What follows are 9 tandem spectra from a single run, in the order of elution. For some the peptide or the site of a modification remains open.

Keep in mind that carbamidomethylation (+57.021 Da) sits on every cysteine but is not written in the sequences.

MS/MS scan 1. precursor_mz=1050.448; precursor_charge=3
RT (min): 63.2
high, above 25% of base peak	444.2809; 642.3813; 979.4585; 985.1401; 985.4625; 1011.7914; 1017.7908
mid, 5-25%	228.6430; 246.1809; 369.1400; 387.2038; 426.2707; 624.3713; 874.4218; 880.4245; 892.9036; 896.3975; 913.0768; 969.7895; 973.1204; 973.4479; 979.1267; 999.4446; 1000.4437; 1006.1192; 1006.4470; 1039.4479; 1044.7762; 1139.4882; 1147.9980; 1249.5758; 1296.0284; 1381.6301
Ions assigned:
| m/z | ion |
|---|---|
| 444.2809 | y4 |
| 642.3813 | y6 |
| 1017.7908 | prec-H3PO4³⁺ |
| 246.1809 | y2 |
| 1044.7762 | prec-NH3³⁺ |
| 426.2707 | y4-H2O |
| 1381.6301 | y12 |
| 1249.5758 | y11-H2O |
| 892.9036 | y16²⁺ |
| 1039.4479 | b11-H3PO4 |
| 624.3713 | y6-H2O |
Match: ASSS(ph)PGPSRDDEVTSSQNNKESS(ph)PTPTVK
Match confidence: weak
Other candidates: AS(ph)SSPGPSRDDEVTSSQNNKESS(ph)PTPTVK (very weak); ASS(ph)SPGPSRDDEVTSSQNNKESS(ph)PTPTVK (very weak); ASSSPGPS(ph)RDDEVTSSQNNKESS(ph)PTPTVK (very weak)
The fragments leave the site open.

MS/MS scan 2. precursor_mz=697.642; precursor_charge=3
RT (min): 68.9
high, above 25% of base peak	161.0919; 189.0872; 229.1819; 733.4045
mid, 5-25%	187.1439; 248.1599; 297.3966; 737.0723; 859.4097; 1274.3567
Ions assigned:
| m/z | ion |
|---|---|
| 161.0919 | a2 |
| 189.0872 | b2 |
| 733.4045 | y7 |
| 248.1599 | y2 |
| 859.4097 | y17-H3PO4²⁺ |
Match: TSSGS(ph)LNKGDSEDGDVTLTK
Match confidence: very weak
Other candidates: TSSGSLNKGDS(ph)EDGDVTLTK (very weak); TSS(ph)GSLNKGDSEDGDVTLTK (very weak)
The fragments leave the site open.

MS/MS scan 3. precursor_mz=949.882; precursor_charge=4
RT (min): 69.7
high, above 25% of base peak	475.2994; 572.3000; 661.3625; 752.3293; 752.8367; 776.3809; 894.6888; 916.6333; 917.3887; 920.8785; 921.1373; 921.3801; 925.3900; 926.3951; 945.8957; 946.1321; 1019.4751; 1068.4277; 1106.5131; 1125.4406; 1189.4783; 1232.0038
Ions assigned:
| m/z | ion |
|---|---|
| 1125.4406 | b18²⁺ |
| 1019.4751 | y10-H3PO4 |
| 572.3000 | b5 |
| 661.3625 | y6 |
| 1106.5131 | y11-H3PO4 |
| 1189.4783 | b19²⁺ |
| 925.3900 | prec-H3PO4⁴⁺ |
| 475.2994 | y4 |
| 752.8367 | b12²⁺ M+1 |
| 776.3809 | y7 |
| 945.8957 | b15²⁺ |
| 752.3293 | b12²⁺ |
Match: KTLNDQETFCHEEEEDEDQTNSSS(ph)SDGEATKR
Match confidence: very weak
Other candidates: KTLNDQETFCHEEEEDEDQTNSSSS(ph)DGEATKR (very weak); KTLNDQETFCHEEEEDEDQTNSS(ph)SSDGEATKR (very weak); KTLNDQETFCHEEEEDEDQTNS(ph)SSSDGEATKR (very weak)
The fragments leave the site open.

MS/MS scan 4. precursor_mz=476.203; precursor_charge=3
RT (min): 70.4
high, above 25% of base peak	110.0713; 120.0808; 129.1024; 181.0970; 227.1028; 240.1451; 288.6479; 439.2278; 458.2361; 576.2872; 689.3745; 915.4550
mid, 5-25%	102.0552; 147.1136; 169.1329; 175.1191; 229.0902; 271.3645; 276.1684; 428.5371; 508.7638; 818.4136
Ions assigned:
| m/z | ion |
|---|---|
| 110.0713 | Imm-H |
| 458.2361 | y7²⁺ |
| 288.6479 | y4²⁺ |
| 576.2872 | y4 |
| 439.2278 | y3 |
| 227.1028 | int. PE |
| 689.3745 | y5 |
| 915.4550 | y7 |
| 102.0552 | Imm-E |
| 508.7638 | y8²⁺ |
| 175.1191 | y1 |
| 818.4136 | y6 |
| 276.1684 | y2 |
Match: NS(ph)ETPELHYTR
Match confidence: strong

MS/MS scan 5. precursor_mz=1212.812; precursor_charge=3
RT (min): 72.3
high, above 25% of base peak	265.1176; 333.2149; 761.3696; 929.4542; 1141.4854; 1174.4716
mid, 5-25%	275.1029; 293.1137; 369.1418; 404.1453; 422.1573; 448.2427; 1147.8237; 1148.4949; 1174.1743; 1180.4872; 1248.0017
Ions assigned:
| m/z | ion |
|---|---|
| 761.3696 | y7 |
| 929.4542 | y9 |
| 333.2149 | y3 |
| 265.1176 | a2 |
| 422.1573 | b3 |
| 275.1029 | b2-H2O |
| 293.1137 | b2 |
| 448.2427 | y4 |
| 404.1453 | b3-H2O |
Match: EYEVS(ph)EDEDEHQQSQVQRDES(ph)PAPSEDSVK
Match confidence: very weak
Other candidates: EYEVSEDEDEHQQS(ph)QVQRDES(ph)PAPSEDSVK (very weak)
The fragments leave the site open.

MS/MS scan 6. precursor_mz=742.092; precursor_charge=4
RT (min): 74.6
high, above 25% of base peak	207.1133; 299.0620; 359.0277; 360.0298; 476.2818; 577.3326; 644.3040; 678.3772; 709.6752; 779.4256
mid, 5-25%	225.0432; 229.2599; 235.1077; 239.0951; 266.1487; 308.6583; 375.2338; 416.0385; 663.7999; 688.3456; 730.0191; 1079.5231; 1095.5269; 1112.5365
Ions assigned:
| m/z | ion |
|---|---|
| 709.6752 | y19³⁺ |
| 577.3326 | y5 |
| 678.3772 | y6 |
| 644.3040 | b7-H3PO4 |
| 779.4256 | y7 |
| 476.2818 | y4 |
| 207.1133 | a2 |
| 375.2338 | y3 |
| 235.1077 | b2 |
| 1112.5365 | y20²⁺ |
Match: YASGS(ph)PVPSEENSNRVTETTTTTTVTR
Match confidence: moderate
Other candidates: YAS(ph)GSPVPSEENSNRVTETTTTTTVTR (very weak)
The fragments leave the site open.

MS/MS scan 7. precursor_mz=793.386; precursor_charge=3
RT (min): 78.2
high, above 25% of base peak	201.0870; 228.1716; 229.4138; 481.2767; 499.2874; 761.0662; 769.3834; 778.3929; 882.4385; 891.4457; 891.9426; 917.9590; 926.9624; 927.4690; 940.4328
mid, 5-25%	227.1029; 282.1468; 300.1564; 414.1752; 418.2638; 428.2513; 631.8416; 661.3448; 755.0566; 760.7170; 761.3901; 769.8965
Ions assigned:
| m/z | ion |
|---|---|
| 499.2874 | b5 |
| 481.2767 | b5-H2O |
| 891.9426 | y17-H3PO4²⁺ M+1 |
| 201.0870 | b2 |
| 940.4328 | y17²⁺ |
| 778.3929 | y15-H3PO4²⁺ |
| 927.4690 | y18-H3PO4²⁺ M+1 |
| 891.4457 | y17-H3PO4²⁺ |
| 926.9624 | y18-H3PO4²⁺ |
| 228.1716 | int. VK |
| 227.1029 | int. PE |
| 300.1564 | b3 |
| 428.2513 | b4 |
| 418.2638 | y4 |
| 760.7170 | prec-H3PO4³⁺ |
| 282.1468 | b3-H2O |
Match: EAVKAPEPVECVGS(ph)RPSSTGLK
Match confidence: very weak
Other candidates: EAVKAPEPVECVGSRPSS(ph)TGLK (very weak); EAVKAPEPVECVGSRPS(ph)STGLK (very weak)
The fragments leave the site open.

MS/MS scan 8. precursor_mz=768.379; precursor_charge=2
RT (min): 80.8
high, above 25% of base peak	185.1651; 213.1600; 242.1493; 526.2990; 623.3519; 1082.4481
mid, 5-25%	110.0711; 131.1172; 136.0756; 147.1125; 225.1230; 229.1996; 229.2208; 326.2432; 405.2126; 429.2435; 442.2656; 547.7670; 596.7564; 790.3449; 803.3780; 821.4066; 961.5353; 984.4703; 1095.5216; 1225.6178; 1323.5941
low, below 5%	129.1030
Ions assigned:
| m/z | ion |
|---|---|
| 623.3519 | y6 |
| 213.1600 | b2 |
| 185.1651 | a2 |
| 242.1493 | int. LQ |
| 526.2990 | y5 |
| 1082.4481 | y9 |
| 984.4703 | y9-H3PO4 |
| 136.0756 | Imm-Y |
| 429.2435 | y4 |
| 326.2432 | b3 |
| 1225.6178 | y11-H3PO4 |
| 1323.5941 | y11 |
| 821.4066 | y8-H3PO4 |
| 790.3449 | y7 |
| 147.1125 | y1 |
| 596.7564 | y10-H2O²⁺ |
| 405.2126 | int. LQY |
| 129.1030 | y1-H2O |
Match: VILQYES(ph)PPPGQK
Match confidence: very strong

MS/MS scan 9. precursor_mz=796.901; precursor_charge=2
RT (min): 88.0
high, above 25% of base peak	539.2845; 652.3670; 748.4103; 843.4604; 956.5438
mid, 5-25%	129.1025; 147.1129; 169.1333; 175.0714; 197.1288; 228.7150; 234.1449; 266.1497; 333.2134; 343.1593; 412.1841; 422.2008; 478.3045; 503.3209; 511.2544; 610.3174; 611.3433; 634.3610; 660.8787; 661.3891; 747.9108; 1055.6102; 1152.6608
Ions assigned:
| m/z | ion |
|---|---|
| 843.4604 | y8 |
| 652.3670 | b7-H3PO4 |
| 748.4103 | prec-H3PO4²⁺ M+1 |
| 956.5438 | y9 |
| 539.2845 | b6-H3PO4 |
| 747.9108 | prec-H3PO4²⁺ |
| 175.0714 | b2 |
| 234.1449 | y2 |
| 333.2134 | y3 |
| 511.2544 | int. PNEAV |
| 1152.6608 | y11 |
| 147.1129 | y1 |
| 660.8787 | y13-H3PO4²⁺ |
| 343.1593 | b4-H3PO4 |
| 503.3209 | y5 |
| 610.3174 | int. PNEAVV |
| 197.1288 | int. PV |
| 1055.6102 | y10 |
| 611.3433 | y12-H3PO4²⁺ |
| 412.1841 | int. PNEA |
| 129.1025 | y1-H2O |
| 169.1333 | int. PV-CO |
Match: SSVS(ph)PVIPNEAVVSK
Match confidence: very strong

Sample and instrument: The sample analysed here came from Caenorhabditis elegans. The study asks how C. elegans encodes a learned salt concentration, and seeks neuronal targets of the kinase PKC-1. Neuron-specific proteins were biotinylated by pan-neuronal TurboID and enriched with streptavidin. Total and phosphopeptide profiles were then compared between pkc-1 loss-of-function mutants and worms expressing gain-of-function pkc-1 pan-neuronally, in triplicate. Conditions of this sample: material: whole animals, neuronal proteins labelled by TurboID; genotype: pan-neuronal pkc-1(A160E) gain of function; pan-neuronal TurboID; time: young adult; extract: streptavidin-enriched proteins, phosphopeptides. The digesting enzyme was trypsin. The instrument in this experiment was Q Exactive HF; ions were fragmented by HCD.